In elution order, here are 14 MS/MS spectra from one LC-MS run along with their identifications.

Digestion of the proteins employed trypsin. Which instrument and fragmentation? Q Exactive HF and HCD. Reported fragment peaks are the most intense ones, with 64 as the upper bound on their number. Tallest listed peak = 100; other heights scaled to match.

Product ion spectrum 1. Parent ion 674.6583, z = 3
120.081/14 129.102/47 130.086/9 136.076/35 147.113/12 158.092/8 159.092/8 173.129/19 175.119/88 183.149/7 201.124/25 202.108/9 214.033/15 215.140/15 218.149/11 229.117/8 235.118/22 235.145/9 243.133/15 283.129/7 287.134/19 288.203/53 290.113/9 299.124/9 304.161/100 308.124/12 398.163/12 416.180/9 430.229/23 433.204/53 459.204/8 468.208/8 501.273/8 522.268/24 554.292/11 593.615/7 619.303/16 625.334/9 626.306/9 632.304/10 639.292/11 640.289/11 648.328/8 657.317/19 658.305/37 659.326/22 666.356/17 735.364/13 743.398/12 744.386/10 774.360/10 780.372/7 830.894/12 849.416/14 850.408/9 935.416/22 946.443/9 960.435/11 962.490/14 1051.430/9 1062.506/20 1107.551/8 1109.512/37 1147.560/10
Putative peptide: GAPHTAGSIAAQWDHPYSR, 90%
Labelled peaks:
120.081/14(?) 129.102/47(?) 130.086/9(?) 136.076/35(Y immonium) 147.113/12(?) 158.092/8(y1-NH3) 159.092/8(W immonium) 173.129/19(?) 175.119/88(y1) 183.149/7(?) 201.124/25(?) 202.108/9(?) 214.033/15(?) 215.140/15(?) 218.149/11(?) 229.117/8(?) 235.118/22(?) 235.145/9(?) 243.133/15(?) 283.129/7(?) 287.134/19(?) 288.203/53(?) 290.113/9(?) 299.124/9(?) 304.161/100(?) 308.124/12(?) 398.163/12(?) 416.180/9(?) 430.229/23(?) 433.204/53(?) 459.204/8(?) 468.208/8(?) 501.273/8(?) 522.268/24(y4) 554.292/11(?) 593.615/7(?) 619.303/16(?) 625.334/9(?) 626.306/9(?) 632.304/10(?) 639.292/11(?) 640.289/11(?) 648.328/8(?) 657.317/19(?) 658.305/37(?) 659.326/22(y5) 666.356/17(?) 735.364/13(?) 743.398/12(?) 744.386/10(?) 774.360/10(y6) 780.372/7(?) 830.894/12(?) 849.416/14(?) 850.408/9(?) 935.416/22(?) 946.443/9(?) 960.435/11(y7) 962.490/14(?) 1051.430/9(?) 1062.506/20(?) 1107.551/8(?) 1109.512/37(?) 1147.560/10(?)

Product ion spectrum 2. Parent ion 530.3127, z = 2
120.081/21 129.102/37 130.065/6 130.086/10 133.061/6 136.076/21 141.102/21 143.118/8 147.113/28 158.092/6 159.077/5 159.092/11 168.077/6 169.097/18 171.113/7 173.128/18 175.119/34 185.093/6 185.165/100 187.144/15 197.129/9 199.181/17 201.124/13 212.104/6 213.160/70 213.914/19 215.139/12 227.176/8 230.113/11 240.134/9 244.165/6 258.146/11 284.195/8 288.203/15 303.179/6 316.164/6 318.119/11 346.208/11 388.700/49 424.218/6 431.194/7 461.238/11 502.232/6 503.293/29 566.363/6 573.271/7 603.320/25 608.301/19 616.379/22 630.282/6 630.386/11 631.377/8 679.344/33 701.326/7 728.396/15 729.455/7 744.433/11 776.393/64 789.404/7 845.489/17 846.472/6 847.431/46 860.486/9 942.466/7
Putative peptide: LTTQISLAGR, 90%
Labelled peaks:
120.081/21(?) 129.102/37(?) 130.065/6(?) 130.086/10(?) 133.061/6(?) 136.076/21(?) 141.102/21(?) 143.118/8(?) 147.113/28(?) 158.092/6(y1-NH3) 159.077/5(?) 159.092/11(?) 168.077/6(?) 169.097/18(?) 171.113/7(?) 173.128/18(?) 175.119/34(y1) 185.093/6(?) 185.165/100(?) 187.144/15(a2) 197.129/9(b2-H2O) 199.181/17(?) 201.124/13(?) 212.104/6(?) 213.160/70(?) 213.914/19(?) 215.139/12(b2) 227.176/8(?) 230.113/11(?) 240.134/9(?) 244.165/6(?) 258.146/11(?) 284.195/8(?) 288.203/15(?) 303.179/6(y3) 316.164/6(?) 318.119/11(?) 346.208/11(?) 388.700/49(?) 424.218/6(?) 431.194/7(?) 461.238/11(?) 502.232/6(?) 503.293/29(y5) 566.363/6(?) 573.271/7(?) 603.320/25(?) 608.301/19(?) 616.379/22(y6) 630.282/6(?) 630.386/11(?) 631.377/8(?) 679.344/33(?) 701.326/7(?) 728.396/15(?) 729.455/7(?) 744.433/11(y7) 776.393/64(?) 789.404/7(?) 845.489/17(y8) 846.472/6(?) 847.431/46(?) 860.486/9(?) 942.466/7(?)
Likely also present: LVAPAFDAQK (2+, m/z 530.29): 147.113 (y1), 213.160 (b2), 346.208 (y3), 461.238 (y4), 608.301 (y5), 679.344 (y6), 776.393 (y7), 847.431 (y8)

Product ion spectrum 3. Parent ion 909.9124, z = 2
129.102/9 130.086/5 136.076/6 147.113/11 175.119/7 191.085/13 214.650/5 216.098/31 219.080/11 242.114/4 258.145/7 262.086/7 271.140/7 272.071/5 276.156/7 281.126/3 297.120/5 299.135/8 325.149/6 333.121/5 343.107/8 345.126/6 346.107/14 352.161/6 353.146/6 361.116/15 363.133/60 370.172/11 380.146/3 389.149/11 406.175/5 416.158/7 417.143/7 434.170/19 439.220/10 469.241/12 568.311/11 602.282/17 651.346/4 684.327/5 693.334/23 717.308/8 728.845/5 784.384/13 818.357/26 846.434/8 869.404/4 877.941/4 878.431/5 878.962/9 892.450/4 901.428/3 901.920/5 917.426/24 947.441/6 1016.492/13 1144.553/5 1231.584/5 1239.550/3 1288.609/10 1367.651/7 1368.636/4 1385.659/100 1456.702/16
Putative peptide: TNM[+15.9949]APGSQVVTDYYEK, 99%
Labelled peaks:
129.102/9(y1-H2O) 130.086/5(y1-NH3) 136.076/6(Y immonium) 147.113/11(y1) 175.119/7(?) 191.085/13(internal M[+15.9949]A-CO) 214.650/5(?) 216.098/31(b2) 219.080/11(internal M[+15.9949]A) 242.114/4(internal PGS) 258.145/7(y2-H2O) 262.086/7(internal NM[+15.9949]) 271.140/7(?) 272.071/5(?) 276.156/7(y2) 281.126/3(?) 297.120/5(?) 299.135/8(b3-CH4SO) 325.149/6(?) 333.121/5(internal NM[+15.9949]A) 343.107/8(?) 345.126/6(b3-H2O) 346.107/14(b3-NH3) 352.161/6(?) 353.146/6(?) 361.116/15(?) 363.133/60(b3) 370.172/11(b4-CH4SO) 380.146/3(internal TDY) 389.149/11(?) 406.175/5(a4) 416.158/7(b4-H2O) 417.143/7(b4-NH3) 434.170/19(b4) 439.220/10(y3) 469.241/12(internal PGSQV) 568.311/11(internal PGSQVV) 602.282/17(y4) 651.346/4(?) 684.327/5(y12-H2O^2) 693.334/23(y12^2) 717.308/8(y5) 728.845/5(y13^2) 784.384/13(?) 818.357/26(y6) 846.434/8(?) 869.404/4(?) 877.941/4(?) 878.431/5(?) 878.962/9(?) 892.450/4(?) 901.428/3(?) 901.920/5(?) 917.426/24(y7) 947.441/6(?) 1016.492/13(y8) 1144.553/5(y9) 1231.584/5(y10) 1239.550/3(?) 1288.609/10(y11) 1367.651/7(y12-H2O) 1368.636/4(y12-NH3) 1385.659/100(y12) 1456.702/16(y13)

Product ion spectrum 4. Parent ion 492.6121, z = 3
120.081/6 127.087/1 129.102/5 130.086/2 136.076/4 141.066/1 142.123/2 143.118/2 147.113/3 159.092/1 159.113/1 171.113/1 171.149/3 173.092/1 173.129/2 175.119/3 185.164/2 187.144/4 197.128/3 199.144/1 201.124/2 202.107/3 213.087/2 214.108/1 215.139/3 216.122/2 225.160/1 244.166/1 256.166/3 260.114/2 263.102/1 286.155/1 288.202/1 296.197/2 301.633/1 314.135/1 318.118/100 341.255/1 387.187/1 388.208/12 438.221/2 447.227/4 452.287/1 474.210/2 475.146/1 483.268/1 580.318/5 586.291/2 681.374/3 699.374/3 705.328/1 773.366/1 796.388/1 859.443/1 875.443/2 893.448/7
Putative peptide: ITVVGLPDTPGHAAK, 99%
Labelled peaks:
120.081/6(?) 127.087/1(?) 129.102/5(y1-H2O) 130.086/2(y1-NH3) 136.076/4(?) 141.066/1(?) 142.123/2(?) 143.118/2(?) 147.113/3(y1) 159.092/1(?) 159.113/1(?) 171.113/1(?) 171.149/3(?) 173.092/1(?) 173.129/2(?) 175.119/3(?) 185.164/2(?) 187.144/4(a2) 197.128/3(b2-H2O) 199.144/1(?) 201.124/2(y2-NH3) 202.107/3(?) 213.087/2(?) 214.108/1(?) 215.139/3(b2) 216.122/2(?) 225.160/1(?) 244.166/1(?) 256.166/3(?) 260.114/2(?) 263.102/1(?) 286.155/1(?) 288.202/1(?) 296.197/2(b3-H2O) 301.633/1(?) 314.135/1(?) 318.118/100(?) 341.255/1(?) 387.187/1(?) 388.208/12(?) 438.221/2(y9-H2O^2) 447.227/4(y9^2) 452.287/1(b5-H2O) 474.210/2(?) 475.146/1(?) 483.268/1(y5) 580.318/5(y6) 586.291/2(?) 681.374/3(y7) 699.374/3(?) 705.328/1(?) 773.366/1(?) 796.388/1(y8) 859.443/1(?) 875.443/2(y9-H2O) 893.448/7(y9)

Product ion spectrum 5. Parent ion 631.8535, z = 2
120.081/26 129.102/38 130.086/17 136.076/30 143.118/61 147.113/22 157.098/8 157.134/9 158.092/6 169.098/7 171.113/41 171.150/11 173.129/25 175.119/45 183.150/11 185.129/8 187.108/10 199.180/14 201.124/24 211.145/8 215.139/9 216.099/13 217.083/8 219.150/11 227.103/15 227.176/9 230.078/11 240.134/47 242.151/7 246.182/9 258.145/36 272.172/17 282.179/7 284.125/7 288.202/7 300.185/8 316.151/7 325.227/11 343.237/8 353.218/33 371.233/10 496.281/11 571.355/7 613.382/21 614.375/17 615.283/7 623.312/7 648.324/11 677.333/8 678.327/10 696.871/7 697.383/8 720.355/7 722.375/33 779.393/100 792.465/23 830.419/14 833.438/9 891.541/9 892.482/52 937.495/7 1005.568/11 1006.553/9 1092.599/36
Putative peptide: AVSLIGPESYVK, 99%
Labelled peaks:
120.081/26(?) 129.102/38(y1-H2O) 130.086/17(y1-NH3) 136.076/30(Y immonium) 143.118/61(a2) 147.113/22(y1) 157.098/8(?) 157.134/9(?) 158.092/6(?) 169.098/7(internal VS-H2O) 171.113/41(b2) 171.150/11(?) 173.129/25(internal SL-CO) 175.119/45(?) 183.150/11(?) 185.129/8(?) 187.108/10(internal VS) 199.180/14(internal LI-CO) 201.124/24(internal SL) 211.145/8(?) 215.139/9(?) 216.099/13(?) 217.083/8(internal ES) 219.150/11(?) 227.103/15(internal PE) 227.176/9(internal LI) 230.078/11(?) 240.134/47(b3-H2O) 242.151/7(?) 246.182/9(y2) 258.145/36(b3) 272.172/17(?) 282.179/7(?) 284.125/7(internal GPE) 288.202/7(?) 300.185/8(?) 316.151/7(?) 325.227/11(?) 343.237/8(a4) 353.218/33(b4-H2O) 371.233/10(b4) 496.281/11(y4) 571.355/7(?) 613.382/21(?) 614.375/17(?) 615.283/7(?) 623.312/7(?) 648.324/11(?) 677.333/8(?) 678.327/10(?) 696.871/7(?) 697.383/8(?) 720.355/7(?) 722.375/33(y6) 779.393/100(y7) 792.465/23(?) 830.419/14(?) 833.438/9(?) 891.541/9(?) 892.482/52(y8) 937.495/7(?) 1005.568/11(y9) 1006.553/9(?) 1092.599/36(y10)

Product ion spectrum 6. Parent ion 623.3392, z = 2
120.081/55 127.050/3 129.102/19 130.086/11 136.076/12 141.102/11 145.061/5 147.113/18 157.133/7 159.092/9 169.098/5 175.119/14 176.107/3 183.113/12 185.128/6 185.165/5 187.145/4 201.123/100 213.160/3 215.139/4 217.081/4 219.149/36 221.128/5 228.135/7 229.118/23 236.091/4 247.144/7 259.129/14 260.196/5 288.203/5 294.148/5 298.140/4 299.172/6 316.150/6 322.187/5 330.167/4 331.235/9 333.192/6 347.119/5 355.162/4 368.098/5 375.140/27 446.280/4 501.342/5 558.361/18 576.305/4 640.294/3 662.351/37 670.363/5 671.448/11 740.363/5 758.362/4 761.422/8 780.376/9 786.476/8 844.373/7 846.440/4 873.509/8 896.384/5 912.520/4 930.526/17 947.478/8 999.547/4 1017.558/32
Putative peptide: DLSGSDLGGIAIK, 99%
Labelled peaks:
120.081/55(?) 127.050/3(internal SG-H2O) 129.102/19(y1-H2O) 130.086/11(y1-NH3) 136.076/12(?) 141.102/11(?) 145.061/5(internal SG) 147.113/18(y1) 157.133/7(internal IA-CO) 159.092/9(?) 169.098/5(?) 175.119/14(?) 176.107/3(?) 183.113/12(?) 185.128/6(internal IA) 185.165/5(?) 187.145/4(?) 201.123/100(a2) 213.160/3(?) 215.139/4(?) 217.081/4(?) 219.149/36(?) 221.128/5(?) 228.135/7(internal LGG) 229.118/23(b2) 236.091/4(?) 247.144/7(?) 259.129/14(?) 260.196/5(y2) 288.203/5(?) 294.148/5(?) 298.140/4(b3-H2O) 299.172/6(internal GGIA) 316.150/6(b3) 322.187/5(?) 330.167/4(?) 331.235/9(y3) 333.192/6(?) 347.119/5(internal SGSD) 355.162/4(b4-H2O) 368.098/5(?) 375.140/27(?) 446.280/4(?) 501.342/5(y5) 558.361/18(y6) 576.305/4(?) 640.294/3(?) 662.351/37(?) 670.363/5(?) 671.448/11(y7) 740.363/5(?) 758.362/4(?) 761.422/8(?) 780.376/9(?) 786.476/8(y8) 844.373/7(?) 846.440/4(?) 873.509/8(y9) 896.384/5(?) 912.520/4(y10-H2O) 930.526/17(y10) 947.478/8(?) 999.547/4(y11-H2O) 1017.558/32(y11)

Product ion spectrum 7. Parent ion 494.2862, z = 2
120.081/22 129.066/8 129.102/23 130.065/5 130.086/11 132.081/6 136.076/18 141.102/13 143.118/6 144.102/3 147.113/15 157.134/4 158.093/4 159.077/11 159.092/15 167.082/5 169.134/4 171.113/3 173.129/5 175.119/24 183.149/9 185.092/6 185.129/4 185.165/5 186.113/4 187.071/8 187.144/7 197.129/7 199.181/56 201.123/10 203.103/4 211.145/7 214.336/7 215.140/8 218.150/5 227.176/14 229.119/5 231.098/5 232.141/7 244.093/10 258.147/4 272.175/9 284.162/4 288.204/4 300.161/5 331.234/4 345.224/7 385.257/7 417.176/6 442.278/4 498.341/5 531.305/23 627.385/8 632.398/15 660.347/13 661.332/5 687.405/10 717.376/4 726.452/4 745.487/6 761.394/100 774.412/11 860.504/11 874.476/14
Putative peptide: IITEWIGR, 99%
Labelled peaks:
120.081/22(?) 129.066/8(?) 129.102/23(?) 130.065/5(?) 130.086/11(?) 132.081/6(?) 136.076/18(?) 141.102/13(?) 143.118/6(internal IG-CO) 144.102/3(?) 147.113/15(?) 157.134/4(?) 158.093/4(y1-NH3) 159.077/11(?) 159.092/15(W immonium) 167.082/5(?) 169.134/4(?) 171.113/3(internal IG) 173.129/5(?) 175.119/24(y1) 183.149/9(?) 185.092/6(?) 185.129/4(?) 185.165/5(?) 186.113/4(?) 187.071/8(?) 187.144/7(internal IT-CO) 197.129/7(internal IT-H2O) 199.181/56(a2) 201.123/10(?) 203.103/4(internal TE-CO) 211.145/7(?) 214.336/7(?) 215.140/8(internal IT) 218.150/5(?) 227.176/14(b2) 229.119/5(?) 231.098/5(internal TE) 232.141/7(y2) 244.093/10(?) 258.147/4(?) 272.175/9(?) 284.162/4(?) 288.204/4(?) 300.161/5(?) 331.234/4(?) 345.224/7(y3) 385.257/7(?) 417.176/6(internal TEW) 442.278/4(?) 498.341/5(?) 531.305/23(y4) 627.385/8(?) 632.398/15(?) 660.347/13(y5) 661.332/5(?) 687.405/10(?) 717.376/4(?) 726.452/4(?) 745.487/6(?) 761.394/100(y6) 774.412/11(?) 860.504/11(?) 874.476/14(y7)

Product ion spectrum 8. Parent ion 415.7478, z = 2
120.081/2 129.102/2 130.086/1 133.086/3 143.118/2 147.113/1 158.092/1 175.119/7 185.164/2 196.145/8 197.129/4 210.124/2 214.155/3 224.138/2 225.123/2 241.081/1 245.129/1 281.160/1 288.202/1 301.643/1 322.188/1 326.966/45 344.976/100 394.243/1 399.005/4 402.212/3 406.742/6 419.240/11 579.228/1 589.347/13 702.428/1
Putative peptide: QLGLPFR, 99%
Labelled peaks:
120.081/2(F immonium) 129.102/2(?) 130.086/1(?) 133.086/3(?) 143.118/2(?) 147.113/1(?) 158.092/1(y1-NH3) 175.119/7(y1) 185.164/2(?) 196.145/8(?) 197.129/4(?) 210.124/2(?) 214.155/3(a2) 224.138/2(b2-H2O) 225.123/2(b2-NH3) 241.081/1(?) 245.129/1(?) 281.160/1(b3-H2O) 288.202/1(?) 301.643/1(?) 322.188/1(y2) 326.966/45(?) 344.976/100(?) 394.243/1(b4-H2O) 399.005/4(?) 402.212/3(y3-NH3) 406.742/6(precursor-H2O^2) 419.240/11(y3) 579.228/1(?) 589.347/13(y5) 702.428/1(y6)

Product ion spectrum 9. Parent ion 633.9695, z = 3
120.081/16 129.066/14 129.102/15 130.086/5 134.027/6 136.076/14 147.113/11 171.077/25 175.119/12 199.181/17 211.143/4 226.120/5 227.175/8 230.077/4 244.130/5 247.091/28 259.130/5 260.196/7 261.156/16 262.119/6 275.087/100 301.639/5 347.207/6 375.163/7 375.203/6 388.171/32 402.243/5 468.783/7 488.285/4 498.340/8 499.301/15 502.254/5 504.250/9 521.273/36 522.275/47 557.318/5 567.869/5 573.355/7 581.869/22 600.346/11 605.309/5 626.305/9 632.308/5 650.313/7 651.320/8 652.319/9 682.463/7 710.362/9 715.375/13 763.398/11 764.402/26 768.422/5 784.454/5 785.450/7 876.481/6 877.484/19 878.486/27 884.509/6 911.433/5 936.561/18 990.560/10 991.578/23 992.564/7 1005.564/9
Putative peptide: GHVFNALGDC[+58.0055]LDTPGLGR, 90%
Labelled peaks:
120.081/16(F immonium) 129.066/14(?) 129.102/15(?) 130.086/5(?) 134.027/6(?) 136.076/14(?) 147.113/11(?) 171.077/25(?) 175.119/12(y1) 199.181/17(?) 211.143/4(?) 226.120/5(?) 227.175/8(?) 230.077/4(?) 244.130/5(?) 247.091/28(?) 259.130/5(?) 260.196/7(?) 261.156/16(?) 262.119/6(?) 275.087/100(?) 301.639/5(?) 347.207/6(?) 375.163/7(?) 375.203/6(?) 388.171/32(?) 402.243/5(y4) 468.783/7(?) 488.285/4(?) 498.340/8(?) 499.301/15(y5) 502.254/5(?) 504.250/9(?) 521.273/36(?) 522.275/47(?) 557.318/5(?) 567.869/5(?) 573.355/7(?) 581.869/22(?) 600.346/11(y6) 605.309/5(?) 626.305/9(b6) 632.308/5(?) 650.313/7(?) 651.320/8(?) 652.319/9(?) 682.463/7(?) 710.362/9(?) 715.375/13(y7) 763.398/11(?) 764.402/26(?) 768.422/5(?) 784.454/5(?) 785.450/7(?) 876.481/6(?) 877.484/19(?) 878.486/27(?) 884.509/6(?) 911.433/5(b9) 936.561/18(?) 990.560/10(?) 991.578/23(?) 992.564/7(?) 1005.564/9(?)

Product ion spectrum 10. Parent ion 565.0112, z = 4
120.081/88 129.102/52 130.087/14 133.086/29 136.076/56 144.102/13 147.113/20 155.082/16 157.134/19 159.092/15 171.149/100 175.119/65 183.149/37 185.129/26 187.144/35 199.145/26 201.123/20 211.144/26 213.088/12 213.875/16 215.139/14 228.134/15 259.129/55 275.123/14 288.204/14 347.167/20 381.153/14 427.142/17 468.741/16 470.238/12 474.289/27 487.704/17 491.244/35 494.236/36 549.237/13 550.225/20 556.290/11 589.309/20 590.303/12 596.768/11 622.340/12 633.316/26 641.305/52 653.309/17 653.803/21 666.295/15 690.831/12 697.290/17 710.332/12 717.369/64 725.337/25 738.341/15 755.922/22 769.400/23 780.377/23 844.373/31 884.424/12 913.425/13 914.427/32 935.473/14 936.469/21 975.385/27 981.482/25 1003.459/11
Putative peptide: QATEHFYDLGNPDKFFGDR, 99%
Labelled peaks:
120.081/88(F immonium) 129.102/52(?) 130.087/14(?) 133.086/29(?) 136.076/56(Y immonium) 144.102/13(?) 147.113/20(?) 155.082/16(?) 157.134/19(?) 159.092/15(?) 171.149/100(?) 175.119/65(y1) 183.149/37(?) 185.129/26(?) 187.144/35(?) 199.145/26(?) 201.123/20(?) 211.144/26(?) 213.088/12(?) 213.875/16(?) 215.139/14(?) 228.134/15(?) 259.129/55(?) 275.123/14(b5-H2O^2) 288.204/14(?) 347.167/20(y3) 381.153/14(?) 427.142/17(?) 468.741/16(?) 470.238/12(?) 474.289/27(?) 487.704/17(b8-H2O^2) 491.244/35(y8^2) 494.236/36(y4) 549.237/13(b5-H2O) 550.225/20(b5-NH3) 556.290/11(?) 589.309/20(?) 590.303/12(?) 596.768/11(?) 622.340/12(?) 633.316/26(y11^2) 641.305/52(y5) 653.309/17(?) 653.803/21(?) 666.295/15(?) 690.831/12(y12^2) 697.290/17(b6-NH3) 710.332/12(y18^3) 717.369/64(?) 725.337/25(?) 738.341/15(?) 755.922/22(?) 769.400/23(y6) 780.377/23(?) 844.373/31(?) 884.424/12(y7) 913.425/13(?) 914.427/32(y15^2) 935.473/14(?) 936.469/21(?) 975.385/27(b8-NH3) 981.482/25(y8) 1003.459/11(?)

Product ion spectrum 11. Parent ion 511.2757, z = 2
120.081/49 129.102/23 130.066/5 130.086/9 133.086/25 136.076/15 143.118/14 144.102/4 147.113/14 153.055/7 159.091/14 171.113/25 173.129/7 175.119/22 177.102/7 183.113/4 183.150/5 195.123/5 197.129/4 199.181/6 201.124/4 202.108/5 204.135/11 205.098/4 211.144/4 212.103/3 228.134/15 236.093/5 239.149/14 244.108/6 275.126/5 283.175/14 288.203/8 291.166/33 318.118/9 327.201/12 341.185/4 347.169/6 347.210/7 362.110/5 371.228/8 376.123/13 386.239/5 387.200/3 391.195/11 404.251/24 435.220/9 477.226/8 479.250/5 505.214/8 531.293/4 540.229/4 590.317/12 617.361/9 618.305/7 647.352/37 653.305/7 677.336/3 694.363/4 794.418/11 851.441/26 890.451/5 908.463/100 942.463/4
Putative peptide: IGGFGWLSGK, 99%
Labelled peaks:
120.081/49(F immonium) 129.102/23(y1-H2O) 130.066/5(?) 130.086/9(y1-NH3) 133.086/25(?) 136.076/15(?) 143.118/14(a2) 144.102/4(?) 147.113/14(y1) 153.055/7(?) 159.091/14(W immonium) 171.113/25(b2) 173.129/7(internal LS-CO) 175.119/22(?) 177.102/7(internal GF-CO) 183.113/4(internal LS-H2O) 183.150/5(?) 195.123/5(?) 197.129/4(?) 199.181/6(?) 201.124/4(internal LS) 202.108/5(?) 204.135/11(y2) 205.098/4(internal GF) 211.144/4(?) 212.103/3(?) 228.134/15(b3) 236.093/5(?) 239.149/14(?) 244.108/6(internal GW) 275.126/5(?) 283.175/14(?) 288.203/8(?) 291.166/33(y3) 318.118/9(?) 327.201/12(?) 341.185/4(?) 347.169/6(?) 347.210/7(?) 362.110/5(?) 371.228/8(?) 376.123/13(?) 386.239/5(y4-H2O) 387.200/3(internal WLS) 391.195/11(?) 404.251/24(y4) 435.220/9(?) 477.226/8(?) 479.250/5(?) 505.214/8(?) 531.293/4(?) 540.229/4(?) 590.317/12(?) 617.361/9(?) 618.305/7(b6) 647.352/37(y6) 653.305/7(?) 677.336/3(?) 694.363/4(?) 794.418/11(y7) 851.441/26(y8) 890.451/5(y9-H2O) 908.463/100(y9) 942.463/4(?)

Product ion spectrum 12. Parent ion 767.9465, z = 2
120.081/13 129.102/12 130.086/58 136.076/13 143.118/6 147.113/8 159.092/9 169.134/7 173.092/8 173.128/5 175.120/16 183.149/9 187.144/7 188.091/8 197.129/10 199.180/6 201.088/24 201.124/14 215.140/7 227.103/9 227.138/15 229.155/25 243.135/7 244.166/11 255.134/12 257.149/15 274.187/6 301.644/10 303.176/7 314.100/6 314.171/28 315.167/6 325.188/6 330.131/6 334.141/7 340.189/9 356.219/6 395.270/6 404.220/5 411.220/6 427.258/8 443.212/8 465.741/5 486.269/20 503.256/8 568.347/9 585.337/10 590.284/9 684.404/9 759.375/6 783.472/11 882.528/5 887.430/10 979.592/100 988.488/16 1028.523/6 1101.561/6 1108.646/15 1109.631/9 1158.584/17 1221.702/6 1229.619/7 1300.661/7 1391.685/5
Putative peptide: AEILEPVVVVPDRV, 99%
Labelled peaks:
120.081/13(?) 129.102/12(?) 130.086/58(?) 136.076/13(?) 143.118/6(?) 147.113/8(?) 159.092/9(?) 169.134/7(?) 173.092/8(a2) 173.128/5(?) 175.120/16(?) 183.149/9(?) 187.144/7(?) 188.091/8(?) 197.129/10(?) 199.180/6(?) 201.088/24(b2) 201.124/14(?) 215.140/7(?) 227.103/9(?) 227.138/15(?) 229.155/25(?) 243.135/7(?) 244.166/11(?) 255.134/12(?) 257.149/15(?) 274.187/6(y2) 301.644/10(?) 303.176/7(?) 314.100/6(?) 314.171/28(b3) 315.167/6(?) 325.188/6(?) 330.131/6(?) 334.141/7(?) 340.189/9(internal LEP) 356.219/6(internal EIL) 395.270/6(?) 404.220/5(?) 411.220/6(internal VVPD) 427.258/8(b4) 443.212/8(?) 465.741/5(?) 486.269/20(y4) 503.256/8(?) 568.347/9(?) 585.337/10(y5) 590.284/9(?) 684.404/9(y6) 759.375/6(?) 783.472/11(y7) 882.528/5(y8) 887.430/10(?) 979.592/100(y9) 988.488/16(?) 1028.523/6(?) 1101.561/6(?) 1108.646/15(y10) 1109.631/9(?) 1158.584/17(?) 1221.702/6(y11) 1229.619/7(?) 1300.661/7(?) 1391.685/5(?)

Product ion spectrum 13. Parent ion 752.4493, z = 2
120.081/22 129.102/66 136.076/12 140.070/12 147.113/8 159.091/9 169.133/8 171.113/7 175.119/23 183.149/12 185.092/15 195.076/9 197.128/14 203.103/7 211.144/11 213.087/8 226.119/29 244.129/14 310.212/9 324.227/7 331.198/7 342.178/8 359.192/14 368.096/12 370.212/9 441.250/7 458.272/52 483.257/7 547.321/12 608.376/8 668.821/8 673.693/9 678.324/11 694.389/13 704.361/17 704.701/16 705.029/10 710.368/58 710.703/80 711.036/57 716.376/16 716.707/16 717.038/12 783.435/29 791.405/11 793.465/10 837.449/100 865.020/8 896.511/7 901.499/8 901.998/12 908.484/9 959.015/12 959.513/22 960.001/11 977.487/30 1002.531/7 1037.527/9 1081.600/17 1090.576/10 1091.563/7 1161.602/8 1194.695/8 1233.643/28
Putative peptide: VPLLGQIPLDPSVR, 99%
Labelled peaks:
120.081/22(?) 129.102/66(?) 136.076/12(?) 140.070/12(?) 147.113/8(?) 159.091/9(?) 169.133/8(a2) 171.113/7(?) 175.119/23(y1) 183.149/12(?) 185.092/15(?) 195.076/9(?) 197.128/14(b2) 203.103/7(?) 211.144/11(?) 213.087/8(?) 226.119/29(?) 244.129/14(?) 310.212/9(b3) 324.227/7(?) 331.198/7(?) 342.178/8(?) 359.192/14(?) 368.096/12(?) 370.212/9(?) 441.250/7(y4-NH3) 458.272/52(y4) 483.257/7(?) 547.321/12(?) 608.376/8(b6) 668.821/8(?) 673.693/9(?) 678.324/11(?) 694.389/13(?) 704.361/17(?) 704.701/16(?) 705.029/10(?) 710.368/58(?) 710.703/80(?) 711.036/57(?) 716.376/16(?) 716.707/16(?) 717.038/12(?) 783.435/29(y7) 791.405/11(?) 793.465/10(?) 837.449/100(?) 865.020/8(?) 896.511/7(y8) 901.499/8(?) 901.998/12(?) 908.484/9(?) 959.015/12(?) 959.513/22(?) 960.001/11(?) 977.487/30(?) 1002.531/7(?) 1037.527/9(?) 1081.600/17(y10) 1090.576/10(?) 1091.563/7(?) 1161.602/8(?) 1194.695/8(?) 1233.643/28(?)

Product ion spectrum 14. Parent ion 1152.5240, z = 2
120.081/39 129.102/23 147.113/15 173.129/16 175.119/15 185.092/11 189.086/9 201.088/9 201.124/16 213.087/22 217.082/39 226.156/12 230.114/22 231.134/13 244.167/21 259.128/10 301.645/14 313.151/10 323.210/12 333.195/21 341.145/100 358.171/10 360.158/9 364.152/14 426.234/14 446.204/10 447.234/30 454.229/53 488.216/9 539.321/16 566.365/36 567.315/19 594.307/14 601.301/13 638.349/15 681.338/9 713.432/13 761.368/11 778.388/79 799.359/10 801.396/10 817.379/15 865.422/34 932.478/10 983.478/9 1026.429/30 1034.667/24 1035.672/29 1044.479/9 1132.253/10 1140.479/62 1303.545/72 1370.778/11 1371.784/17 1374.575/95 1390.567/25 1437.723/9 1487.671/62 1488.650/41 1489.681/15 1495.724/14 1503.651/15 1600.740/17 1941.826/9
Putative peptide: SEFPDQLLAYNC[+58.0055]SPSFNWK, 90%
Labelled peaks:
120.081/39(F immonium) 129.102/23(y1-H2O) 147.113/15(y1) 173.129/16(?) 175.119/15(?) 185.092/11(internal SP) 189.086/9(a2) 201.088/9(?) 201.124/16(?) 213.087/22(internal PD) 217.082/39(b2) 226.156/12(?) 230.114/22(?) 231.134/13(?) 244.167/21(?) 259.128/10(?) 301.645/14(?) 313.151/10(?) 323.210/12(?) 333.195/21(y2) 341.145/100(internal PDQ) 358.171/10(?) 360.158/9(internal FPD) 364.152/14(b3) 426.234/14(?) 446.204/10(internal PSFN) 447.234/30(y3) 454.229/53(internal PDQL) 488.216/9(internal FPDQ) 539.321/16(?) 566.365/36(?) 567.315/19(internal PDQLL) 594.307/14(y4) 601.301/13(?) 638.349/15(internal PDQLLA) 681.338/9(y5) 713.432/13(?) 761.368/11(y6-NH3) 778.388/79(y6) 799.359/10(b7-H2O) 801.396/10(?) 817.379/15(b7) 865.422/34(y7) 932.478/10(?) 983.478/9(b9-H2O) 1026.429/30(y8) 1034.667/24(?) 1035.672/29(?) 1044.479/9(y17^2) 1132.253/10(?) 1140.479/62(y9) 1303.545/72(y10) 1370.778/11(?) 1371.784/17(?) 1374.575/95(y11) 1390.567/25(?) 1437.723/9(?) 1487.671/62(y12) 1488.650/41(?) 1489.681/15(?) 1495.724/14(?) 1503.651/15(?) 1600.740/17(y13) 1941.826/9(?)